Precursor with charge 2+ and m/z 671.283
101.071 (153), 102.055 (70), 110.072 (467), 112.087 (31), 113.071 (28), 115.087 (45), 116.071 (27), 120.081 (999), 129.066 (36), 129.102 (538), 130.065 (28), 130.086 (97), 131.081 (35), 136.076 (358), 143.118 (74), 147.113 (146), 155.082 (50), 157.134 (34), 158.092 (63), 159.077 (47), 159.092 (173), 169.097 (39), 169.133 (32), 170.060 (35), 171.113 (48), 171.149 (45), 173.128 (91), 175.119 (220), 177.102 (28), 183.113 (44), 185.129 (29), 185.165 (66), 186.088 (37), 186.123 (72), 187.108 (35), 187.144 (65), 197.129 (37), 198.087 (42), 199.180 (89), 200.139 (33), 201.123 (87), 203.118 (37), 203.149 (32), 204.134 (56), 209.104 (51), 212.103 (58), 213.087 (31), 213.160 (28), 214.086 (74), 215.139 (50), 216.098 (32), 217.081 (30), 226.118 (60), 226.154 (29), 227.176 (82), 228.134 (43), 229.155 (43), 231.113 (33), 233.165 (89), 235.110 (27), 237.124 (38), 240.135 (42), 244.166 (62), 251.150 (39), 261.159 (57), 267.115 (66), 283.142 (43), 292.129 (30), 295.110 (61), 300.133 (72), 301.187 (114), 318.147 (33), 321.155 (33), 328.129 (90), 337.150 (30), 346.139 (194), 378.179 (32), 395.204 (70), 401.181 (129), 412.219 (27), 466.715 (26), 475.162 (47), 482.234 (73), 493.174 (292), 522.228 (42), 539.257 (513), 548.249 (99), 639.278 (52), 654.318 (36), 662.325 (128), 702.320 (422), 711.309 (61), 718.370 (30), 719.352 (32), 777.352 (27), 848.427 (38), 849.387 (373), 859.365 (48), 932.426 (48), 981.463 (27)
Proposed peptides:
1. [Gln->pyro-Glu]-QSFM[Oxidation]FYGSGYR: 99%
Modifications: cyclisation to pyroglutamate on the N-terminus and oxidation on M4
Share of listed intensity explained: 46%
Bonds covered: 7 of 10
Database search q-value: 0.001
Precursor neutral mass: 1340.551 Da
Residues whose order the peaks leave open: Q1-F3, G9-Y10
Fragment annotation: y1 (175.119) | y3 (395.204) | y4 (482.234) | y5 (539.257) | y6 (702.320) | y7 (849.387) | b3 (346.139) | b4 (493.174) | y1-NH3 (158.092) | y2-NH3 (321.155) | y3-NH3 (378.179) | y5-NH3 (522.228) | y8-CH4SO (932.426) | b3-H2O (328.129) | b4-H2O (475.162) | a3 (318.147) | prec-CH4SO++ (639.278) | SF internal (235.110) | FM[Oxidation]-CO internal (267.115) | FM[Oxidation] internal (295.110) | imm(Q) (101.071) | imm(R-NH3) (112.087) | imm(F) (120.081) | imm(Y) (136.076)

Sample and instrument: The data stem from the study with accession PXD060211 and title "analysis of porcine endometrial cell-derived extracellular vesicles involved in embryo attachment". The sample material stems from Sus scrofa domesticus. Sample details: strain: primary endometrial cells; material: extracellular vesicles from cell culture medium; medium: DMEM without fetal bovine serum. Protein cleavage by trypsin. The spectra were recorded on Q Exactive.